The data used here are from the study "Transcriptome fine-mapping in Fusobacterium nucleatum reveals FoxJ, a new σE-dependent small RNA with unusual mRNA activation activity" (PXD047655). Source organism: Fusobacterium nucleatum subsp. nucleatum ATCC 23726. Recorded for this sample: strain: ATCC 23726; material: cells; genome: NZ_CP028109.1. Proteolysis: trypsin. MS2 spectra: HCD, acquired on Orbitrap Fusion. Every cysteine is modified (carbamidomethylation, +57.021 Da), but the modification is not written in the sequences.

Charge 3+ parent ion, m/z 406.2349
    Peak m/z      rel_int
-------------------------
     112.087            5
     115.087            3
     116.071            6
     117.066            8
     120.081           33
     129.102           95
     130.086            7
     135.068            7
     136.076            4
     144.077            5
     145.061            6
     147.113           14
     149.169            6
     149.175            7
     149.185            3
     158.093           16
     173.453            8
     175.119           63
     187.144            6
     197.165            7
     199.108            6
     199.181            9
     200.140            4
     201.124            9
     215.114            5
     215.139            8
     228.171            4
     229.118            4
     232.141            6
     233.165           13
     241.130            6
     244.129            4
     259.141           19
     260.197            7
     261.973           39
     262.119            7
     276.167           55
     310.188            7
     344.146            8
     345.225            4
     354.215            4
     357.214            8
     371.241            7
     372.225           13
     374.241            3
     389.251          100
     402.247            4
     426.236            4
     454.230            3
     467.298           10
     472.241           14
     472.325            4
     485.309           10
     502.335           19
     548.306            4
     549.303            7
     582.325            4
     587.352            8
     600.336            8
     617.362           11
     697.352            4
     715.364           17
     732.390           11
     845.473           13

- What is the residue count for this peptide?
  A total of 11 residues.

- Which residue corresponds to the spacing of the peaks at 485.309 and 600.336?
  That is a gap of 115.027, so it matches aspartate (D) (residue mass 115.027).

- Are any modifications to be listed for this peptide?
  Negative.

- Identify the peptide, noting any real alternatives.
  SGVKLDDILTR
Reliability: high
Alternatives: n/a

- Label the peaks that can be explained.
  Imm-R-NH3 = 112.09; a2 = 117.07; b2 = 145.06; y1-NH3 = 158.09; y1 = 175.12; int LT-CO = 187.14; int LD-CO = 201.12; int LT = 215.14; int VK = 228.17; int LD = 229.12; b3 = 244.13; y2-NH3 = 259.14; y2 = 276.17; int LDD = 344.15; b4-H2O = 354.22; int KLD = 357.21; y3-H2O = 371.24; b4 = 372.23; y3 = 389.25; b5-H2O = 467.30; int KLDD = 472.24; b5 = 485.31; y4 = 502.34; b6-H2O = 582.33; b6 = 600.34; y5 = 617.36; b7-H2O = 697.35; b7 = 715.36; y6 = 732.39; y7 = 845.47

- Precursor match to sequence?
  Since the calculated m/z is 406.2347, the error works out to +0.5 ppm.

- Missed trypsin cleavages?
  1, after K4.

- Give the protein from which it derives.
  DAK2 domain fusion protein YloV (degV, D5REZ9), residues 699 to 709.